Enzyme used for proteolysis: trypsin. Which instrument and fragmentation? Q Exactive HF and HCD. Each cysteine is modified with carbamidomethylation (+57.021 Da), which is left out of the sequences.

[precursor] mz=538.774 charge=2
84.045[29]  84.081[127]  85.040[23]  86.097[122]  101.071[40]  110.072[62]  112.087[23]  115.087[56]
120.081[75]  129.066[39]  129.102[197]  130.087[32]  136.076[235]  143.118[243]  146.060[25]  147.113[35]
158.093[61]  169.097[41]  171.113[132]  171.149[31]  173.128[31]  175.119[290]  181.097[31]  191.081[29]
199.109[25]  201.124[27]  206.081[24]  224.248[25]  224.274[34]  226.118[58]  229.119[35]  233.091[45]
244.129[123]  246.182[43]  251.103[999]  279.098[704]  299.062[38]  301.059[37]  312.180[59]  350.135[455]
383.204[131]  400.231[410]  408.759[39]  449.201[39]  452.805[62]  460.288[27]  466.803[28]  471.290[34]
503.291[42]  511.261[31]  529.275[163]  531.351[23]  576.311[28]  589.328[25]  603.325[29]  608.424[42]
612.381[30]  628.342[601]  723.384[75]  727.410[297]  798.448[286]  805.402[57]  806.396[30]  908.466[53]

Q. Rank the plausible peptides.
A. DYAVVEPQR
Match probability: 99%

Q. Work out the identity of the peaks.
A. 84.045 = Imm-E-H2O, 101.071 = Imm-Q, 112.087 = Imm-R-NH3, 136.076 = Imm-Y, 143.118 = AV-CO internal, 158.093 = y1-NH3, 171.113 = AV internal, 175.119 = y1, 201.124 = VE-CO internal, 226.118 = PQ internal, 229.119 = VE internal, 251.103 = a2, 279.098 = b2, 350.135 = b3, 383.204 = y3-NH3, 400.231 = y3, 449.201 = b4, 511.261 = y4-H2O, 529.275 = y4, 628.342 = y5, 727.410 = y6, 798.448 = y7